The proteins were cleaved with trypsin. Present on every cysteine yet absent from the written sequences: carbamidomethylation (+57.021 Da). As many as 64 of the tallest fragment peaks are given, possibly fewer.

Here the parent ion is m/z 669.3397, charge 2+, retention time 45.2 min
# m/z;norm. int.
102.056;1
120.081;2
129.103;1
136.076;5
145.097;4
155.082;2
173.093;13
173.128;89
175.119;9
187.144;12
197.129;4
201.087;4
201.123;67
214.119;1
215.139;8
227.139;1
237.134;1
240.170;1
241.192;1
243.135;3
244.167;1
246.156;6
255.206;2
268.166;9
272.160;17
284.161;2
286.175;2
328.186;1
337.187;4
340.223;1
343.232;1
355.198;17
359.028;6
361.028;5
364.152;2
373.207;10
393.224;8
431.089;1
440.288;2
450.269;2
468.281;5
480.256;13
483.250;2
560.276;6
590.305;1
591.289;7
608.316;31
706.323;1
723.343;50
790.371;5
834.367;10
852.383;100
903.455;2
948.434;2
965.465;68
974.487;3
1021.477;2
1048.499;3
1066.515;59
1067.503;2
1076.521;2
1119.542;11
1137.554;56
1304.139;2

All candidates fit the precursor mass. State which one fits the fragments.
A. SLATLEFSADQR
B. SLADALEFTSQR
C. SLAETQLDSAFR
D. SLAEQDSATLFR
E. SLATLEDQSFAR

E.

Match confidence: 0.99
Matched peaks: 852.383 (y7); 173.128 (a2); 965.465 (y8); 201.123 (b2); 1066.515 (y9); 1137.554 (y10); 723.343 (y6); 608.316 (y5); 272.160 (b3); 355.198 (b4-H2O); 173.093 (int(AT)); 480.256 (y4); 187.144 (int(TL-CO)); 1119.542 (y10-H2O); 834.367 (y7-H2O); 373.207 (b4); 175.119 (y1); 268.166 (int(LAT-H2O)); 215.139 (int(TL)); 393.224 (y3); 591.289 (y5-NH3); 246.156 (y2); 560.276 (y10-H2O++); 468.281 (b5-H2O); 145.097 (int(AT-CO)); 197.129 (int(TL-H2O)); 243.135 (int(LE)); 1048.499 (y9-H2O); 155.082 (int(AT-H2O)); 286.175 (int(LAT)); 120.081 (imm. F); 948.434 (y8-NH3); 590.305 (y5-H2O); 102.056 (imm. E); 244.167 (a3)
Looks chimeric with: AEYAIWQEAEK, charge 2, m/z 669.32; its peaks: 201.087 (b2); 364.152 (b3); 790.371 (y6); 903.455 (y7); 974.487 (y8)